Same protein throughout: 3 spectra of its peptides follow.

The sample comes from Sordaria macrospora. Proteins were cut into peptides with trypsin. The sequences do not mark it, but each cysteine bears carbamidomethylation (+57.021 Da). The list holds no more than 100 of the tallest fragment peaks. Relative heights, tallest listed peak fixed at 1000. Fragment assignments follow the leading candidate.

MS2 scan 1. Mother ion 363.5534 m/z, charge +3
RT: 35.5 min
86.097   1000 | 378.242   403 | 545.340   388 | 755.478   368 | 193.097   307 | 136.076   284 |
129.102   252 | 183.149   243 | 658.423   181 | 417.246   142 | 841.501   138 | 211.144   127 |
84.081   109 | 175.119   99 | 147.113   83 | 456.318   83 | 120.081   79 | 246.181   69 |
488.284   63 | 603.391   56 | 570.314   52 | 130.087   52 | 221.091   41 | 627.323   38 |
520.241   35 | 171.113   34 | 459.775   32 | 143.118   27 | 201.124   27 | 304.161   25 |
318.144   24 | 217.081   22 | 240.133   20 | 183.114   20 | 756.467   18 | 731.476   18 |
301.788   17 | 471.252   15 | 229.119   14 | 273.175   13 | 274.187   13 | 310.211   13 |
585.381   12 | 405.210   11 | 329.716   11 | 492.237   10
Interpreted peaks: {"175.12": "y1", "304.16": "y2", "417.25": "y3", "545.34": "y4", "273.18": "y4(2+)", "658.42": "y5", "329.72": "y5(2+)", "755.48": "y6", "378.24": "y6(2+)", "459.78": "y7(2+)", "488.28": "y8(2+)", "171.11": "b2", "143.12": "a2", "183.15": "int. PI-CO", "193.10": "int. GY-CO", "211.14": "int. PI", "221.09": "int. GY", "318.14": "int. GYP", "84.08": "imm(K-NH3)", "86.10": "imm(L/I)", "136.08": "imm(Y)"}
Plausible peptides:
- LGYPIKLER, 99%

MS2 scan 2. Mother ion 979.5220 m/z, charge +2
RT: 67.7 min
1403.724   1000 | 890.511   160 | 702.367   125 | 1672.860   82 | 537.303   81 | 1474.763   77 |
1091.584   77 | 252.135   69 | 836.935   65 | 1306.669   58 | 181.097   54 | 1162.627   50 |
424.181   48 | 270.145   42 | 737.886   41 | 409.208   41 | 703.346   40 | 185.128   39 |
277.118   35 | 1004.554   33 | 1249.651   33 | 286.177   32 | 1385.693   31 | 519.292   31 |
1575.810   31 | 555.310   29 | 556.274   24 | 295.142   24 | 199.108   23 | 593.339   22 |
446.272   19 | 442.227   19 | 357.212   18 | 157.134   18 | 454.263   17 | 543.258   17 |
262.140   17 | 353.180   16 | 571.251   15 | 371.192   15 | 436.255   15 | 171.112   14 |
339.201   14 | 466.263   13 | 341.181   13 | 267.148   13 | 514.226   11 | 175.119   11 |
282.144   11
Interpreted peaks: {"175.12": "y1", "446.27": "y4", "593.34": "y5", "890.51": "y8", "1004.55": "y9", "1091.58": "y10", "1162.63": "y11", "1249.65": "y12", "1306.67": "y13", "1403.72": "y14", "702.37": "y14(2+)", "1474.76": "y15", "737.89": "y15(2+)", "1575.81": "y16", "1672.86": "y17", "836.94": "y17(2+)", "185.13": "b2", "286.18": "b3", "555.31": "b6", "466.26": "b5-H2O", "537.30": "b6-H2O", "157.13": "a2", "171.11": "int. TP-CO", "181.10": "int. TP-H2O", "199.11": "int. TP", "252.14": "int. PTA-H2O", "270.15": "int. PTA", "371.19": "int. TPTA", "514.23": "int. PGSASN"}
Plausible peptides:
- ALTPTAPGSASNPSLFSLAR, 99%

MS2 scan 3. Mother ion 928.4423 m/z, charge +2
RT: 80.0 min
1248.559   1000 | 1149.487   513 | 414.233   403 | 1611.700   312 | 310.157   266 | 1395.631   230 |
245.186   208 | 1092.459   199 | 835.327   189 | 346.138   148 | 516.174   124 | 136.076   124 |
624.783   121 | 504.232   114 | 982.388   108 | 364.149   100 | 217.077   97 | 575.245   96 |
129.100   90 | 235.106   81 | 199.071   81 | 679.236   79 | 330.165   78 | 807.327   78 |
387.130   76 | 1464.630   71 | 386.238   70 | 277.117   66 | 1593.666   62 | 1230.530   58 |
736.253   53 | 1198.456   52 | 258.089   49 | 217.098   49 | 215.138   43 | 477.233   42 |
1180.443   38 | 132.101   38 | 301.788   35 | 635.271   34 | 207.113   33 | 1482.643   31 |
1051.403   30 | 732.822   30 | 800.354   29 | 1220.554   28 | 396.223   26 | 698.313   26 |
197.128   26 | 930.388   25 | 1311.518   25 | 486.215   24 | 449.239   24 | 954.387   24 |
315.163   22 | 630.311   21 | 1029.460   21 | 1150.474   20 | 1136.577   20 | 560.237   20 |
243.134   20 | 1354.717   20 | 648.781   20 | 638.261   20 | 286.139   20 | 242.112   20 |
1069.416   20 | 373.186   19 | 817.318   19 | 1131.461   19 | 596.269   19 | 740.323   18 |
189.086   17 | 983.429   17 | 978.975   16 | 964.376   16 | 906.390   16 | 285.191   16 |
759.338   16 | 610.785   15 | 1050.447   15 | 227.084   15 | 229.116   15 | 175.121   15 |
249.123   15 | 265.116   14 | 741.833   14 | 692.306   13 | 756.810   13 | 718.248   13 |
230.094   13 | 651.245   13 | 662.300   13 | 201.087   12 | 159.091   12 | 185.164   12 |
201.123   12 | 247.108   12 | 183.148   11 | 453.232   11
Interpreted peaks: {"132.10": "y1", "245.19": "y2", "315.16": "b3", "414.23": "b4", "800.35": "b7", "1092.46": "b9", "1149.49": "b10", "575.25": "b10(2+)", "1248.56": "b11", "624.78": "b11(2+)", "1395.63": "b12", "698.31": "b12(2+)", "1482.64": "b13", "741.83": "b13(2+)", "1611.70": "b14", "396.22": "b4-H2O", "1131.46": "b10-H2O", "1230.53": "b11-H2O", "1464.63": "b13-H2O", "732.82": "b13-H2O(2+)", "1593.67": "b14-H2O", "386.24": "a4", "1220.55": "a11", "197.13": "int. VP", "201.12": "int. EV-CO", "207.11": "int. FS-CO", "215.14": "int. EI-CO", "217.10": "int. FS-H2O", "229.12": "int. EV", "230.09": "int. PC-CO", "235.11": "int. FS", "243.13": "int. EI", "258.09": "int. PC", "286.14": "int. GEV", "330.17": "int. SEI", "346.14": "int. FSE-H2O", "364.15": "int. FSE", "387.13": "int. PCE", "477.23": "int. FSEI", "516.17": "int. PCEE", "679.24": "int. PCEEY", "736.25": "int. PCEEYG", "136.08": "imm(Y)"}
Plausible peptides:
- KGEVPCEEYGVFSEIL, 99%

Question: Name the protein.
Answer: CSN8/PSMD8/EIF3K domain-containing protein (SMACR_03534, A0A8S9A2V4).

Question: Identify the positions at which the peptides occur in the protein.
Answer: ALTPTAPGSASNPSLFSLAR (41-60), LGYPIKLER (158-166), KGEVPCEEYGVFSEIL (182-197).

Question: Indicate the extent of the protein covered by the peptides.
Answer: In residues: 45 of 288, or 16%.